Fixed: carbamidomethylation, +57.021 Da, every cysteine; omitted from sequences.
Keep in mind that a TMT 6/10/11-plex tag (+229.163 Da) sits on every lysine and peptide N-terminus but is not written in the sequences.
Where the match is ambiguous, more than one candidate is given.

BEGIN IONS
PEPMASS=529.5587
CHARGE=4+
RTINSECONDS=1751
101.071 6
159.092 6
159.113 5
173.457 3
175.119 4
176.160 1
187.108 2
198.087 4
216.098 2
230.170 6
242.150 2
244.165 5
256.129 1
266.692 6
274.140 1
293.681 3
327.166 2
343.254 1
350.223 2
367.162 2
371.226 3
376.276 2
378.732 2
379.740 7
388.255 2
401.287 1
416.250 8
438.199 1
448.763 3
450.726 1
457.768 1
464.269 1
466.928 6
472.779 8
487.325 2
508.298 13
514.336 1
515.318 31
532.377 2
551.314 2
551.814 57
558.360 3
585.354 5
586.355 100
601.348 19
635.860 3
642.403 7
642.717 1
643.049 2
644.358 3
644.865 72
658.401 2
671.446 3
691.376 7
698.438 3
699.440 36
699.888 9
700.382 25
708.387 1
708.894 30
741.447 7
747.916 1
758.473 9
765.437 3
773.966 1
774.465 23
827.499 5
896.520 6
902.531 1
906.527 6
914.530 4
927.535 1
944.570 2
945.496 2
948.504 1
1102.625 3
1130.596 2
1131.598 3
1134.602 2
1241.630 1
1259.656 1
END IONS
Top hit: WVAIQSVSAWPEKR
Posterior probability: 99%
PTMs: only the fixed ones; Formula: C93[13C]8H157N23[15N]2O24; Calculated monoisotopic mass: 2114.2042 Da; Precursor error: +0.7 ppm; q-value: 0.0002; Species: Homo sapiens; Residues whose order the peaks leave open: P11-E12
Matched peaks: 101.071 Imm-Q, 159.092 Imm-W, 159.113 int. SV-CO, 175.119 y1+, 187.108 int. SV, 198.087 int. QS-H2O, 216.098 int. QS, 230.170 tag ion, 242.150 int. IQ, 256.129 int. SVS-H2O, 266.692 y2++, 274.140 int. SVS, 371.226 y4-NH3++, 379.740 y4++, 388.255 a1+, 416.250 b1+, 464.269 y5-NH3++, 472.779 y5++, 487.325 a2+, 508.298 y6++, 515.318 b2+, 532.377 y2+, 551.814 y7++, 558.360 a3+, 586.355 b3+, 601.348 y8++, 635.860 y9-H2O++, 644.865 y9++, 671.446 a4+, 699.440 b4+, 699.888 y10-H2O++, 700.382 y10-NH3++, 708.894 y10++, 741.447 y4-NH3+, 758.473 y4+, 765.437 y11++, 827.499 b5+, 896.520 b6-H2O+, 914.530 b6+, 1102.625 y7+

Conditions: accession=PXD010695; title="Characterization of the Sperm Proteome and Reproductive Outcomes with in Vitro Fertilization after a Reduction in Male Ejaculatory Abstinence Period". Sample species: Homo sapiens. Sample conditions: material: sperm from semen; clinical group: normal. The sample was digested using trypsin. Measured on Orbitrap Fusion (HCD).